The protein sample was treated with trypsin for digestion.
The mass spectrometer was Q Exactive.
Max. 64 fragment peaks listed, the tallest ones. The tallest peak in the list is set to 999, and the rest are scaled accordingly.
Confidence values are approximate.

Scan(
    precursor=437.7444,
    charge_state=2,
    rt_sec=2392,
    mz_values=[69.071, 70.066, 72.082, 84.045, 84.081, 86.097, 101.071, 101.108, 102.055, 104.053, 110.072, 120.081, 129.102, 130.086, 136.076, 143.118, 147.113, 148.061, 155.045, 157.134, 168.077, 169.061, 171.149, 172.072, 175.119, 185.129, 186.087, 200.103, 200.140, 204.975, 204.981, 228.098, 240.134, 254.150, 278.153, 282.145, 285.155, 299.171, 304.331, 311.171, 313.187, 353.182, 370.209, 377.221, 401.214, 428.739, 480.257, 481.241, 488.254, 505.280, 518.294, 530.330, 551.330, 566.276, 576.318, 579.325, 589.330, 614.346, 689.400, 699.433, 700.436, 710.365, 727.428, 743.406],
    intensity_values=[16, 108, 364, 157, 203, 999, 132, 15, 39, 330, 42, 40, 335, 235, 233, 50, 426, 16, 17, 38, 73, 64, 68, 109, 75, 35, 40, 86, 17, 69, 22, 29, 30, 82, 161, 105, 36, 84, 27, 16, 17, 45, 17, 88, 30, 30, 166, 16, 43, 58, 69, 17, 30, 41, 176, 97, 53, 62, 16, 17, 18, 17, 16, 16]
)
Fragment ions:
- 147.113: y1
- 278.153: y2
- 377.221: y3
- 505.280: y4
- 576.318: y5
- 689.400: y6
- 186.087: b2
- 299.171: b3
- 370.209: b4
- 129.102: y1-18
- 130.086: y1-17
- 488.254: y4-17
- 168.077: b2-18
- 169.061: b2-17
- 282.145: b3-17
- 353.182: b4-17
- 480.257: b5-18
- 481.241: b5-17
- 579.325: b6-18
- 710.365: b7-18
- 101.071: a1
- 428.739: prec-18(2+)
- 157.134: internal IA-28
- 185.129: internal IA
- 200.103: internal AQ
- 313.187: internal IAQ
- 72.082: imm V
- 84.045: imm Q-17
- 84.081: imm K-17
- 86.097: imm L/I
- 101.108: imm K
- 104.053: imm M
Interpretation: QGIAQVMK
Confidence in the match: 0.99
Chemical formula: C37H67N11O11S
Precursor mass error: +0.0 ppm
Intensity explained: 76%
Backbone bonds with an ion: 6 of 7
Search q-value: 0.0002